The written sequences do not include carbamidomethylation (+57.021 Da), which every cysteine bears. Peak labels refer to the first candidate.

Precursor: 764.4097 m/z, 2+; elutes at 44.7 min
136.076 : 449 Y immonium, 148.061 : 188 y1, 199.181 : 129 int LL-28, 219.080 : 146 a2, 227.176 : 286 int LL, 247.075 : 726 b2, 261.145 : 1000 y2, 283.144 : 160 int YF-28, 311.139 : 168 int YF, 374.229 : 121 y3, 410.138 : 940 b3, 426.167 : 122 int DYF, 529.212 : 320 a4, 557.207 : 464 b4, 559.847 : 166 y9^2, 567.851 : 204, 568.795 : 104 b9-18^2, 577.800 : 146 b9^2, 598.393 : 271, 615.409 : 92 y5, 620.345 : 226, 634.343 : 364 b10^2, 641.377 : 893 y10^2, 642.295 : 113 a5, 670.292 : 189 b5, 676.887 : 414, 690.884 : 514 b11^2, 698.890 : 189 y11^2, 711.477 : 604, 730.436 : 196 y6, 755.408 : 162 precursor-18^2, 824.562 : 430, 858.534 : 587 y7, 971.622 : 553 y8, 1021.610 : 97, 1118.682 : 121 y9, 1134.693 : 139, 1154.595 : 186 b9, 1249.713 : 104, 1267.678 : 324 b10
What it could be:
  MDYFIKDKLLLE (99%)
Modifications: none; Formula: C72H114N14O20S; Calculated monoisotopic mass: 1526.8055 Da; Share of listed intensity explained: 80%; Bond coverage: 10 of 11; Measured neutral mass: 1526.805 Da; Residues whose order the peaks leave open: K8-L9

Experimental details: Conditions of this sample: run type: standard. These are HCD spectra. Source: synthetic peptides.